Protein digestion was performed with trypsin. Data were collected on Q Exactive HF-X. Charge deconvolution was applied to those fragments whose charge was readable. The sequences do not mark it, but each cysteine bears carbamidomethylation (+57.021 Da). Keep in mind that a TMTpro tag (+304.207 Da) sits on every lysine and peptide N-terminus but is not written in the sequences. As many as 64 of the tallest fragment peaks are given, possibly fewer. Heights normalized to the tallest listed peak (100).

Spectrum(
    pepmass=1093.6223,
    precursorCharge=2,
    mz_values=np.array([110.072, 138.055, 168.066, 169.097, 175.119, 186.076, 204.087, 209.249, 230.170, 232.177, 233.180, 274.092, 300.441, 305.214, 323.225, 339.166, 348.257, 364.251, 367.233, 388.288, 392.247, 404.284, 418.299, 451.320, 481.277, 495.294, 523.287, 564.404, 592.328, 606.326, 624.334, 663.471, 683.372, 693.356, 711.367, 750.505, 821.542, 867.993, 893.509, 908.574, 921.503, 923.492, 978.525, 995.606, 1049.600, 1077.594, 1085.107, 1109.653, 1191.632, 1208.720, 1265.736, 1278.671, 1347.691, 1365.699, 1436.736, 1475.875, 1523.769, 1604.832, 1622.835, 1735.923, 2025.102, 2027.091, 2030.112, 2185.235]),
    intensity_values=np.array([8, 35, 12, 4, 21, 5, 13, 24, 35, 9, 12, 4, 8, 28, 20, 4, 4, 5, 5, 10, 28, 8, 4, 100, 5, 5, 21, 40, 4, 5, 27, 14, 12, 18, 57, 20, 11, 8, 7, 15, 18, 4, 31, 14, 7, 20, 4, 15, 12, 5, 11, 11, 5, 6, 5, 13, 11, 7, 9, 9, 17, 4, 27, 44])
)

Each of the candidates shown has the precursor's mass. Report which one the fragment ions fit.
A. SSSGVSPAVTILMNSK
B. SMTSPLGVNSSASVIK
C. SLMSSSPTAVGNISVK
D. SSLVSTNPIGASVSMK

Candidate B. b and y ion matches: 3 for A, 25 for B, 5 for C and 3 for D.

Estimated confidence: confident, 99%
Explained peaks: 305.214 is cleaved tag, 364.251 is a1, 367.233 is internal-PLGV, 392.247 is b1, 451.320 is y1, 481.277 is internal-PLGVN, 495.294 is a2, 523.287 is b2, 564.404 is y2, 606.326 is b3-H2O, 624.334 is b3, 663.471 is y3, 683.372 is a4, 693.356 is b4-H2O, 711.367 is b4, 750.505 is y4, 821.542 is y5, 893.509 is a6, 908.574 is y6, 921.503 is b6, 978.525 is b7, 995.606 is y7, 1049.600 is a8, 1077.594 is b8, 1085.107 is p-NH3^2, 1109.653 is y8, 1191.632 is b9, 1208.720 is y9, 1265.736 is y10, 1278.671 is b10, 1347.691 is b11-H2O, 1365.699 is b11, 1436.736 is b12, 1475.875 is y12, 1523.769 is b13, 1604.832 is b14-H2O, 1622.835 is b14, 1735.923 is b15